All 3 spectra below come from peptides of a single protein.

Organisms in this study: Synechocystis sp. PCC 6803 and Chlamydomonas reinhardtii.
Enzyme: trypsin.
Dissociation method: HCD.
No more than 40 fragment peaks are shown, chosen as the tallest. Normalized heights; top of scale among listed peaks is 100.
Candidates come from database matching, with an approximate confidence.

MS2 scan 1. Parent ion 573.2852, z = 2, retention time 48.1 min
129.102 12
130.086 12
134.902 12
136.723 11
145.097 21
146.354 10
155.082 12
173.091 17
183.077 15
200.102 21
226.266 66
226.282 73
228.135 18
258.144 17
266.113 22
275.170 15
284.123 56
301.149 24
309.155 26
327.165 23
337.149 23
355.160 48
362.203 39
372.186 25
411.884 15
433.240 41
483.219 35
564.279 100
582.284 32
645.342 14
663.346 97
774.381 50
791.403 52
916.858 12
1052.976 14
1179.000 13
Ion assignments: 275.170 y2, 362.203 y3, 433.240 y4, 564.279 y5, 663.346 y6, 791.403 y7, 183.077 b2, 284.123 b3, 355.160 b4, 483.219 b5, 582.284 b6, 129.102 y1-H2O, 130.086 y1-NH3, 258.144 y2-NH3, 645.342 y6-H2O, 774.381 y7-NH3, 266.113 b3-H2O, 337.149 b4-H2O, 155.082 a2, 327.165 a4, 145.097 internal AT-CO, 173.091 internal AT, 200.102 internal AQ, 228.135 internal QV, 301.149 internal TAQ, 372.186 internal ATAQ
Rank 1: (-17.03)-QATAQVMASQK [very strong]

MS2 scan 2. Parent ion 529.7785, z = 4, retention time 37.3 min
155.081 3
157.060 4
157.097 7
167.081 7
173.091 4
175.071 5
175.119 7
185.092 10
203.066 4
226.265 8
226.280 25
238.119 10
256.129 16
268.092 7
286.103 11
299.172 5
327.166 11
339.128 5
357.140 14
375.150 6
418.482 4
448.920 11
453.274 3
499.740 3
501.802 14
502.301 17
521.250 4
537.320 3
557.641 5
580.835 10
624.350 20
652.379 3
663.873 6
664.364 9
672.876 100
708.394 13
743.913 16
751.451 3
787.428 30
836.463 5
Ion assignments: 175.119 y1, 453.274 y8++, 501.802 y9++, 537.320 y10++, 580.835 y11++, 624.350 y12++, 672.876 y13++, 448.920 y13+++, 708.394 y14++, 743.913 y15++, 787.428 y16++, 557.641 y17+++, 203.066 b2, 375.150 b4, 751.451 y7-NH3, 663.873 y13-H2O++, 664.364 y13-NH3++, 286.103 b3-H2O, 357.140 b4-H2O, 175.071 a2, 155.081 internal TA-H2O, 157.097 internal PS-CO, 167.081 internal PS-H2O, 173.091 internal TA, 185.092 internal PS, 238.119 internal APS-H2O, 256.129 internal APS, 327.166 internal AAPS, 502.301 y9++ isotope
Rank 1: DSTAAPSAAPSSAPHVAGRPLR [very strong]

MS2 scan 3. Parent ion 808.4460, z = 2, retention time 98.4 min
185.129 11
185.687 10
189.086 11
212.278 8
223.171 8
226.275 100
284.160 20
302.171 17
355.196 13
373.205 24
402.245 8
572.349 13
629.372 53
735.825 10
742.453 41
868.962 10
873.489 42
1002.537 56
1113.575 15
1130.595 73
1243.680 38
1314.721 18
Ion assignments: 402.245 y3, 572.349 y5, 629.372 y6, 742.453 y7, 873.489 y8, 1002.537 y9, 1130.595 y10, 1243.680 y11, 1314.721 y12, 189.086 b2, 302.171 b3, 373.205 b4, 1113.575 y10-NH3, 284.160 b3-H2O, 355.196 b4-H2O, 185.129 internal LA
Rank 1: TSLALQEMIGGLQVR [very strong]

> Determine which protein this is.
Uncharacterized protein (CHLRE_11g468050v5, A0A2K3D836, Chlamydomonas reinhardtii).

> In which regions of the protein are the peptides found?
QATAQVMASQK (168-178), TSLALQEMIGGLQVR (271-285), DSTAAPSAAPSSAPHVAGRPLR (354-375).

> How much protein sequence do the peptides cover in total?
Covered residues: 48/394 (12%).